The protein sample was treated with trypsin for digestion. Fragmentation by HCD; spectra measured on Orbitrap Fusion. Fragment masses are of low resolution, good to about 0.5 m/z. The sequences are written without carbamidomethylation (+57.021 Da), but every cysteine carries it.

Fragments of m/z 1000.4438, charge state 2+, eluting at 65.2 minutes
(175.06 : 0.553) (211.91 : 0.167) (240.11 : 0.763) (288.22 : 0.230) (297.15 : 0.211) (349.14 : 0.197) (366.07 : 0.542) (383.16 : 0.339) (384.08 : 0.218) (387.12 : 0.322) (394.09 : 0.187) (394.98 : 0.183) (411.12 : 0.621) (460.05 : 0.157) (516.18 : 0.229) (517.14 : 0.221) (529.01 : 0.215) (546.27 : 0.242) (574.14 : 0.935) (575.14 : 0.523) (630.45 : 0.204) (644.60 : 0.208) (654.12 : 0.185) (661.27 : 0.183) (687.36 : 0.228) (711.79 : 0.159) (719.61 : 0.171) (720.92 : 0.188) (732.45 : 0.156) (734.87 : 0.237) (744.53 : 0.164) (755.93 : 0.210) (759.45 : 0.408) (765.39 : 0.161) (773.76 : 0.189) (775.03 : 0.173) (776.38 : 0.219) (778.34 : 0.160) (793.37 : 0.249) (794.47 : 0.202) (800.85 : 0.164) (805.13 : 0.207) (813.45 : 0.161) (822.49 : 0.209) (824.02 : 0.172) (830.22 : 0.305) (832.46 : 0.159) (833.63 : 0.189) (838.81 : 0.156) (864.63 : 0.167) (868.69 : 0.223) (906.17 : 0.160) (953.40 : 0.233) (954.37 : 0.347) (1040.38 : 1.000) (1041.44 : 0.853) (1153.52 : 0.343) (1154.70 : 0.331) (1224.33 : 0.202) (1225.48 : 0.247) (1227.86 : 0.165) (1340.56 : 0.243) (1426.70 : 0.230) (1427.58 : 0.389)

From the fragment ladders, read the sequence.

The precursor ion at m/z 1000.4438 carries charge 2+, so its neutral mass is 1998.873 Da.

In the y series, reading runs from the C-terminus and begins at water plus a proton (19.018):
y1 175.06: +156.04 = R
y2 288.22: +113.16 = L/I
y3 387.12: +98.90 = V
y4 516.18: +129.06 = E
y5 630.45: +114.27 = N
y6 793.37: +162.92 = Y
y7 953.40: +160.03 = C(+57.02)
y8 1040.38: +86.98 = S
y9 1153.52: +113.14 = L/I
y ion 1426.70: +273.18 = possibly C(+57.02) + L/I, or S + W
Difference between MH+ and the last y ion: 573.18 = a stretch that the mass alone does not identify

Here is the b series, read from the N-terminus and starting from a proton (1.007):
b ion 240.11: +239.10 = a stretch that the mass alone does not identify
b ion 297.15: +57.04 = G
b ion 411.12: +113.97 = N
b ion 574.14: +163.02 = Y
b ion 661.27: +87.13 = S

From b 661.27, y 1153.52 and the neutral mass: 186.10 = possibly W, or A + D, or E + G, or S + V

These singly charged ions give only part of the sequence: {239.10}GNYS{186.10}LSCYNEVLR. Each L may be isoleucine.

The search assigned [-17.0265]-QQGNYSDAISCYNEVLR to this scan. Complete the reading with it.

- [-17.0265]-QQ: calculated 239.091, observed 239.10
- DA: calculated 186.064, observed 186.10
The whole peptide comes to 1998.874 Da, against 1998.873 measured.

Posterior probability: 99%
Interpreted peaks: 175.06 y1, 211.91 a2, 240.11 b2, 288.22 y2, 297.15 b3, 383.16 a4, 387.12 y3, 394.09 b4-NH3, 411.12 b4, 516.18 y4, 546.27 a5, 574.14 b5, 630.45 y5, 661.27 b6, 776.38 y6-NH3 or b7, 793.37 y6, 830.22 b8-NH3, 953.40 y7, 1040.38 y8, 1153.52 y9, 1426.70 y12